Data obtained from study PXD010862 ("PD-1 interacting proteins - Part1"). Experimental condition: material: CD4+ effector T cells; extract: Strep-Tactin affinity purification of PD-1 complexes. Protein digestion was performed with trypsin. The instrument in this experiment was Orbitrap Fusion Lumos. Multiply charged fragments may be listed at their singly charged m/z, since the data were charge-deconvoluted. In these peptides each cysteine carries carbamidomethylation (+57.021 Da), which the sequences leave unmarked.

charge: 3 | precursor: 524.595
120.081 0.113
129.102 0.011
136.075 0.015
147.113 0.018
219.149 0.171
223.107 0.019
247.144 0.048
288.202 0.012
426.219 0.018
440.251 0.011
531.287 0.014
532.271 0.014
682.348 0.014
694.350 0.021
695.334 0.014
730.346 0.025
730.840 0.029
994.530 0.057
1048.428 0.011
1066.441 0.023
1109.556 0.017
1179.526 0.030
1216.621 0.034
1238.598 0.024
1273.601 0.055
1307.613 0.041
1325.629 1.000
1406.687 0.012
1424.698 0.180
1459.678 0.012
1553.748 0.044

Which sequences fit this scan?
FVSEDDRNTFTLK [near certain, 99%]

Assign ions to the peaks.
[(147.11, "y1"), (440.25, "y7²⁺"), (994.53, "y8"), (1109.56, "y9"), (1238.60, "y10"), (1325.63, "y11"), (1424.70, "y12"), (247.14, "b2"), (129.10, "y1-H2O"), (1307.61, "y11-H2O"), (1406.69, "y12-H2O"), (219.15, "a2"), (120.08, "immonium F")]

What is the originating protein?
Heat shock 70 kDa protein 4 (Hspa4, Q61316), residues 640 to 652.